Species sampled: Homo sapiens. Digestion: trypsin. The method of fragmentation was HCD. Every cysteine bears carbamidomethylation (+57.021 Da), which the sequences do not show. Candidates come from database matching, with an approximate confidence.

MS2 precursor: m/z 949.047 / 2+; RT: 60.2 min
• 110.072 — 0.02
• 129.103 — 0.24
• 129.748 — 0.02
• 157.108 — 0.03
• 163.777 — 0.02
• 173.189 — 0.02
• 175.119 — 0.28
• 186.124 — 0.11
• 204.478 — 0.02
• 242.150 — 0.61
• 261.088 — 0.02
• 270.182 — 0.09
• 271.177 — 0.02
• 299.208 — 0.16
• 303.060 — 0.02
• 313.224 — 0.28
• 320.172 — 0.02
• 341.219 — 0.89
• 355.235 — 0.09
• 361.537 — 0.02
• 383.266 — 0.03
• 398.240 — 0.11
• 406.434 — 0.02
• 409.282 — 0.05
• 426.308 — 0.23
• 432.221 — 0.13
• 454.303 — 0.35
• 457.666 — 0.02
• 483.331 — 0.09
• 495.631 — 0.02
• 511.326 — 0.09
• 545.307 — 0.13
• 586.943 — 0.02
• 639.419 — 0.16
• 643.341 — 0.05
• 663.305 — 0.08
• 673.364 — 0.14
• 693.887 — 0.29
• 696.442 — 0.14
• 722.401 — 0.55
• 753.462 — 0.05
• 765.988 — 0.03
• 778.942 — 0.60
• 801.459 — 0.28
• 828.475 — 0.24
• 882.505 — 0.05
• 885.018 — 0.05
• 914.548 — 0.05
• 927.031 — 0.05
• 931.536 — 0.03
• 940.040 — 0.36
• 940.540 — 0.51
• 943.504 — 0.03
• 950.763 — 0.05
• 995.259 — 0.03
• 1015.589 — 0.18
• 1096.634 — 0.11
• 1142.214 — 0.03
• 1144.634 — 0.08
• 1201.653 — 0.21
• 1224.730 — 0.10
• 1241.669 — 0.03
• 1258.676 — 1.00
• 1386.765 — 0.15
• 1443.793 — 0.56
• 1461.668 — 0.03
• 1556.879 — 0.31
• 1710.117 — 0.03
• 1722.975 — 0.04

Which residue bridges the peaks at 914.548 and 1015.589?
Between the peaks lies a gap of 101.041, matching threonine (T), for which the residue mass is 101.048.

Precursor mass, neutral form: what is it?
The value is 1896.079 Da, the product of (m/z − 1.00728) and 2.

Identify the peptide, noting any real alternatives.
- AGLVIGKGGETIKQLQER (very strong, 99%)

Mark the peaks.
- 1258.68: y11
- 341.22: b4
- 242.15: b3
- 778.94: y14^2
- 1443.79: y13
- 722.40: y13^2
- 940.54: precursor-NH3^2
- 940.04: precursor-H2O^2
- 454.30: b5
- 1556.88: y14
- 693.89: y12^2
- 313.22: a4
- 801.46: y6
- 175.12: y1
- 828.48: y15^2
- 426.31: a5
- 1201.65: y10
- 1015.59: y8
- 299.21: int(IGK)
- 639.42: b7
- 1386.77: y12
- 696.44: b8
- 673.36: y5
- 545.31: y4
- 432.22: y3
- 1096.63: b12
- 186.12: int(GK)
- 1224.73: b13
- 270.18: int(GLV)
- 511.33: b6
- 483.33: a6
- 1144.63: y9
- 753.46: b9
- 882.51: b10
- 885.02: y16^2
- 914.55: y7
- 1722.98: b17
- 157.11: y1-H2O
- 383.27: int(GLVI)

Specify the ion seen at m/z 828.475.
What appears at m/z 828.475 is y15^2, namely the last 15 residues (VIGKGGETIKQLQER), charge 2+.

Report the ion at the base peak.
For m/z 1258.676, the assignment is y11: the last 11 residues (GGETIKQLQER), charge 1+.

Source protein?
Far upstream element-binding protein 1 (FUBP1, Q96AE4), residues 197 to 214 (not unique: other genes encoding it, 1).

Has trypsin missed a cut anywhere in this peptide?
Total missed: 2 (after K7 and K13).